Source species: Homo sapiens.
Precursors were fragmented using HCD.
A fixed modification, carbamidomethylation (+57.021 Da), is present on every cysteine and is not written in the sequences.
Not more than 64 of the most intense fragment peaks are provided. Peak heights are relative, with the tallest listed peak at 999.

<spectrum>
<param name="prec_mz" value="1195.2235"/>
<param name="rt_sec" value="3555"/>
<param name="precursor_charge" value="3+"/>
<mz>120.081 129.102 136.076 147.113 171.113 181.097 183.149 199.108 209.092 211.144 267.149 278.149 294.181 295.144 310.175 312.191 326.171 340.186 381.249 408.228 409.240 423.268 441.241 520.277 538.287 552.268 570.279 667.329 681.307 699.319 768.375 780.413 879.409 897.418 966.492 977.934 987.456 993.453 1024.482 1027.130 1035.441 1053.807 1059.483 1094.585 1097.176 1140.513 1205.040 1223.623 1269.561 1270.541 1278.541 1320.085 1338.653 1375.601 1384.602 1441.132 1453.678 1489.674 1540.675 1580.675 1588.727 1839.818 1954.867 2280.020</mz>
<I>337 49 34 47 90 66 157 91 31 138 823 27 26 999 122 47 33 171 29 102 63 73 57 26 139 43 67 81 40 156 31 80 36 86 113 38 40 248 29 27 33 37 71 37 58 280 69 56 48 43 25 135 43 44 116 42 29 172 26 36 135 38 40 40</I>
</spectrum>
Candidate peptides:
  FFIPTPLETEEPIDDEEQDDEKWLEDIYK [confident, 99%]
Formula: C163H235N33O58 | Share of listed intensity explained: 85% | Bonds covered: 23 of 28 | Organism: Homo sapiens
Ions assigned: 147.113 is y1, 310.175 is y2, 423.268 is y3, 538.287 is y4, 667.329 is y5, 780.413 is y6, 966.492 is y7, 1094.585 is y8, 1223.623 is y9, 1338.653 is y10, 1453.678 is y11, 1839.818 is y14, 1954.867 is y15, 977.934 is y15++, 1035.441 is y16++, 2280.020 is y18, 1140.513 is y18++, 1205.040 is y19++, 1269.561 is y20++, 1320.085 is y21++, 1384.602 is y22++, 1441.132 is y23++, 1489.674 is y24++, 1588.727 is y26++, 1059.483 is y26+++, 1097.176 is y27+++, 295.144 is b2, 408.228 is b3, 129.102 is y1-H2O, 520.277 is y4-H2O, 1375.601 is y22-H2O++, 267.149 is a2, 171.113 is internal PT-CO, 181.097 is internal PT-H2O, 183.149 is internal IP-CO, 199.108 is internal PT, 211.144 is internal IP, 294.181 is internal IPT-H2O, 312.191 is internal IPT, 326.171 is internal PID, 340.186 is internal PLE, 570.279 is internal PLETE, 699.319 is internal PLETEE, 120.081 is immonium F, 136.076 is immonium Y